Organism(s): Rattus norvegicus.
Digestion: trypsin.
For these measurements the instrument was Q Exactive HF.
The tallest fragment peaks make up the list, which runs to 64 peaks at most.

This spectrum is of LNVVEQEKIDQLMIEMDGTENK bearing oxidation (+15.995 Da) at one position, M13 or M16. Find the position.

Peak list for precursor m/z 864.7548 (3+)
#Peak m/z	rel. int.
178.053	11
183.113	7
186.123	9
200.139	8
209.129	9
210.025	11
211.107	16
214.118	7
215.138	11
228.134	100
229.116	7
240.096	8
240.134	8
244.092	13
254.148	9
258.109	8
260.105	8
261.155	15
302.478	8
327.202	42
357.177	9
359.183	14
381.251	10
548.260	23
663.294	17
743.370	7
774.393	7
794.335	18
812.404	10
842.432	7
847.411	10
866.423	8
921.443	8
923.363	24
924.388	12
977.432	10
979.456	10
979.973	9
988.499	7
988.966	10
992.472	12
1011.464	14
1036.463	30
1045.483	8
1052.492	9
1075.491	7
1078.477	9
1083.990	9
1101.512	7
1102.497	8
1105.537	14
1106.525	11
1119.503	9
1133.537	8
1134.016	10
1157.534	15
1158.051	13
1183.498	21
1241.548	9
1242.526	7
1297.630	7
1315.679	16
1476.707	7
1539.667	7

What is seen for y(7) at 794.335, y(8) at 923.363 and y(9) at 1036.463 fits M13 and does not fit M16. site: M13 | peptide: LNVVEQEKIDQLM[Oxidation]IEMDGTENK.

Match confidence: 99%
Annotation: 186.123 int. NV-28; 200.139 a(2); 211.107 b(2)-17; 214.118 int. NV; 228.134 b(2); 229.116 int. VE; 240.096 int. EQ-18; 244.092 int. DQ; 258.109 int. EQ; 261.155 y(2); 327.202 b(3); 357.177 int. VEQ; 548.260 y(5); 663.294 y(6); 794.335 y(7); 812.404 b(7); 923.363 y(8); 1036.463 y(9); 1075.491 y(18)-17^2; 1083.990 y(18)^2; 1119.503 y(10)-64; 1133.537 y(19)^2; 1157.534 b(20)-18^2; 1158.051 b(20)-17^2; 1183.498 y(10); 1539.667 y(13)